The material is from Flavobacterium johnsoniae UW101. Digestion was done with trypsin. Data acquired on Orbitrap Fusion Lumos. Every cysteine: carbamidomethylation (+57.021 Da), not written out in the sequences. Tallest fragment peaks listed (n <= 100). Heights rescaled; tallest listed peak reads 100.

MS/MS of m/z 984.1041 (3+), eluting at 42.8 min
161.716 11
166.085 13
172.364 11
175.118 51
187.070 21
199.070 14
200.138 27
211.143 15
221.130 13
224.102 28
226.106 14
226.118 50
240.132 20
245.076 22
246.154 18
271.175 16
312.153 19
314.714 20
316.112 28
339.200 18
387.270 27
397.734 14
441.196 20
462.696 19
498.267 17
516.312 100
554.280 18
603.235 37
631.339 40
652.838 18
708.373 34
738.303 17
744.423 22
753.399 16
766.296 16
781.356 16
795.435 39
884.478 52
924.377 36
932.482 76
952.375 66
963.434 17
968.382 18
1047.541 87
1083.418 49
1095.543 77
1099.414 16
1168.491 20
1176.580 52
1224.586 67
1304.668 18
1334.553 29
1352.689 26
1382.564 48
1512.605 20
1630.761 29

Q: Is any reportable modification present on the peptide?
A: Yes; oxidation on M8.

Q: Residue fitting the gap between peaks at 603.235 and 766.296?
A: The residue matching the gap of 163.061 is tyrosine (Y), residue mass 163.063.

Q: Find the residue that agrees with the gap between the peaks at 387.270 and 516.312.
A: gap=129.042; residue=glutamate (E); residue mass=129.043

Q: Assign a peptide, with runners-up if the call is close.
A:
* DSERDYWM[Oxidation]IADEAKEYGMIDEVLR (0.99)

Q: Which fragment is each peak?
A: 175.118 is y1; 271.175 is y2-NH3; 316.112 is internal ADE; 387.270 is y3; 516.312 is y4; 603.235 is b5; 631.339 is y5; 738.303 is a6; 744.423 is y6; 766.296 is b6; 924.377 is a7; 932.482 is y8; 952.375 is b7; 1095.543 is y9; 1099.414 is b8; 1224.586 is y10; 1334.553 is b11-CH4SO; 1352.689 is y11

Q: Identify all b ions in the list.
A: b5, b6, b7 and b8.

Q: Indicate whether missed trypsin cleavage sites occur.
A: 2 missed, following R4 and K14.

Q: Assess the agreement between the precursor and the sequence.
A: Compared with the calculated m/z (984.1126), the error amounts to -8.7 ppm.

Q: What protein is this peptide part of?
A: ATP-dependent Clp protease proteolytic subunit (clpP, A5FJ87), residues 199 to 222.